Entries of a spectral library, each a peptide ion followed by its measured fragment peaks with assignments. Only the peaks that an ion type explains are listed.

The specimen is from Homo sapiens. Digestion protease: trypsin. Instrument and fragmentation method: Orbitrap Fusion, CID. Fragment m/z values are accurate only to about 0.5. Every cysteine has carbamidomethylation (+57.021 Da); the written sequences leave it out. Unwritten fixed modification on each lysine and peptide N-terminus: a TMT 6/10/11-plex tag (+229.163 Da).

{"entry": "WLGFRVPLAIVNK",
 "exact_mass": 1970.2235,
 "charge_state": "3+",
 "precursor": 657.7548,
 "peakList": [[376.20, 298, "y1"], [416.25, 215, "b1"], [445.24, 435, "b5^2"], [490.31, 558, "y2"], [529.32, 204, "b2"], [589.42, 522, "y3"], [635.39, 538, "b9^2"], [651.74, 999, "precursor-18^3"], [691.84, 297, "b10^2"], [702.38, 414, "y4"], [722.10, 494, "y11^2"], [741.54, 498, "b11^2"], [773.60, 174, "y5"], [778.77, 680, "y12^2"]]}
Confidence in the match: 90%